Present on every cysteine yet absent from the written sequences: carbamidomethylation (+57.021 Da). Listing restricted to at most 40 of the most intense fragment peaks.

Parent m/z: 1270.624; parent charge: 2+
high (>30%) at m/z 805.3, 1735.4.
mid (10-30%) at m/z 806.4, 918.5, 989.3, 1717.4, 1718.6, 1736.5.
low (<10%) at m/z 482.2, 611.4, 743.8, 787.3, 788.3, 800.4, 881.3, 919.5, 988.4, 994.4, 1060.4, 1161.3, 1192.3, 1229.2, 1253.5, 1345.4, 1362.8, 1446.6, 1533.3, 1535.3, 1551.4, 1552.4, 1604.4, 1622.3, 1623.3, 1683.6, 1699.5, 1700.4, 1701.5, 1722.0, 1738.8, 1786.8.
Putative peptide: VNCSDNEFTQALTAAIPPESLTR(+6) 0.90
PTMs: a heavy SILAC label on R23; Theoretical neutral mass: 2539.2320 Da; Explained intensity: 81%; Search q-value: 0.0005; Protein match: MICOS complex subunit Mic60 (Immt, Q8CAQ8); Measured neutral mass: 2539.233 Da; Order not fixed by the main ion series: V1-L12, P17-E19, S20-R23
Interpreted peaks: y_4 482.2, y_7 805.3, y_8 918.5, y_9 989.3, y_10 1060.4, y_11 1161.3, b_14 1551.4, b_15 1622.3, b_16 1735.4, b_14-H2O 1533.3, b_15-H2O 1604.4, b_16-H2O 1717.4, y_7 isotope 806.4, y_8 isotope 919.5, b_14 isotope 1552.4, b_15 isotope 1623.3, b_16 isotope 1736.5

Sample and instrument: Organism: Mus musculus. Recorded for this sample: strain: TtT/GF; material: cultured cells; silac mix: vehicle (light) and SB431542 TGFβ receptor I inhibitor (heavy); fraction: fraction 2. enzyme=trypsin. Measured on LTQ Orbitrap. Low-resolution MS/MS; allow 0.5 m/z on fragment masses.